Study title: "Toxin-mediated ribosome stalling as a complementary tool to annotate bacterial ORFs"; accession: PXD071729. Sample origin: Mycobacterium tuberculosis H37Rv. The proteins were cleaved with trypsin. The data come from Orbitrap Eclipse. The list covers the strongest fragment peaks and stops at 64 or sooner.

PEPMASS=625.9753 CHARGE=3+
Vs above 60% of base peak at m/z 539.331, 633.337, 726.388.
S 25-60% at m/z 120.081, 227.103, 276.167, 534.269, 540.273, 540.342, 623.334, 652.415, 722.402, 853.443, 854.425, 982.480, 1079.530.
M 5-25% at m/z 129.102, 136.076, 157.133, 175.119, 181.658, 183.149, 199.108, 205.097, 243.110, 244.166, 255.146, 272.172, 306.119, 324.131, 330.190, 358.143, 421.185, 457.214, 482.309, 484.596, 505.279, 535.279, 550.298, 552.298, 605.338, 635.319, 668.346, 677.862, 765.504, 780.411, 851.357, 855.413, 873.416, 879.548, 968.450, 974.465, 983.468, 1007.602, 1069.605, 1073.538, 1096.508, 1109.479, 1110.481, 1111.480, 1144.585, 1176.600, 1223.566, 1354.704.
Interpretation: HGEPIVFGANGEYC[Carbamidomethyl]VVK
Confidence: confident
Runners-up: none
Elemental formula: C84H126N22O25S
Precursor error: +3.0 ppm
Explained intensity: 30%
Cleavages seen: 9 of 16
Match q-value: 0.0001
Protein's organism: Mycobacterium tuberculosis
Observed mass: 1874.904 Da
Order not shown by the fragments: H1-E3, G8-A9, N10-G11, C14-K17
Annotated peaks:
ion	m/z
y4	505.279
y5	668.346
y8	968.450
y10	1096.508
b3	324.131
b4	421.185
b5	534.269
b6	633.337
b7	780.411
b11	1079.530
b11^2	540.273
y1-H2O	129.102
b3-H2O	306.119
a6	605.338
internal GAN	243.110
imm F	120.081
imm Y	136.076
Probably co-isolated: GEGTTKEDYQILGPLPR [z=3] - y1 175.119, y2 272.172, y4 482.309, y5 539.331, y6 652.415, y7 765.504, b10 1109.479